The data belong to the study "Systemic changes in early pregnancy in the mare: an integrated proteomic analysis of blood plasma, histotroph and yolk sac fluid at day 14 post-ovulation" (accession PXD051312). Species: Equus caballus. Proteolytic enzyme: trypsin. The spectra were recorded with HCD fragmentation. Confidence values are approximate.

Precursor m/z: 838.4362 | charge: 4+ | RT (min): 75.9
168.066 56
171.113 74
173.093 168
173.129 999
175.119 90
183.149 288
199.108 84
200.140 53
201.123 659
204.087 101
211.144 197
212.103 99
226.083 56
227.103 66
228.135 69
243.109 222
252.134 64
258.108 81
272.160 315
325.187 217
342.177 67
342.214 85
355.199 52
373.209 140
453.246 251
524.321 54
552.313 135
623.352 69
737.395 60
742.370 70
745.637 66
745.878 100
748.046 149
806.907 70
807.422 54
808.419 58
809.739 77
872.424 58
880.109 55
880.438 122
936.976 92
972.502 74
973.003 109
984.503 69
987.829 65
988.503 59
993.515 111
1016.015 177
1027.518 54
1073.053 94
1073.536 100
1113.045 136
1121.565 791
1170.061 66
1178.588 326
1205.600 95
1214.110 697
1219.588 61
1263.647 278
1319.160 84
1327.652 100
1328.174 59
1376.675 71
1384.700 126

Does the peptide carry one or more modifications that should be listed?
No modification to report.

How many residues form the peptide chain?
The peptide has 31 residues.

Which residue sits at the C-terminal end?
That is glutamate (E).

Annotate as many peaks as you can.
y(14)++: 806.907
y(15)++ +F: 880.438
y(16)++ +I: 936.976
y(17)++ +A: 972.502
y(18)++ +S: 1016.015
y(20)++ +PN: 1121.565
y(20)+++: 748.046
y(21)++ +N: 1178.588
y(22)++ +A: 1214.110
y(22)+++: 809.739
y(23)++ +V: 1263.647
y(25)++ +NQ: 1384.700
y(27)+++ +PL: 993.515
b(2) +TV: 201.123
b(3) +A: 272.160
b(4) +T: 373.209
y(2)-H2O: 258.108
y(6)-H2O: 742.370
y(20)-NH3++: 1113.045
y(21)-NH3++: 1170.061
y(22)-NH3++: 1205.600
y(24)-NH3++: 1319.160
b(4)-H2O: 355.199
b(8)-NH3: 808.419
a(2): 173.129
internal-VA: 171.113
internal-AT: 173.093
internal-PL-CO: 183.149
internal-TP: 199.108
internal-LN-CO: 200.140
internal-PL: 211.144
internal-NP: 212.103
internal-LN: 228.135
internal-NQ: 243.109
internal-PLN: 325.187
internal-NQV: 342.177
internal-PLNQ: 453.246
internal-PLNQV: 552.313
internal-PLNQVA: 623.352
y(17)++ isotope: 973.003

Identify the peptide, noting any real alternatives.
TVATPLNQVANPNSAIFGGARPREEVQKEQE (confidence 99%)

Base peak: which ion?
At m/z 173.129: a(2), corresponding to the first 2 residues (TV), charge 1+, minus CO.

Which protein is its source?
Eukaryotic translation initiation factor 4H (EIF4H, A0A9L0RKW5), residues 277 to 307.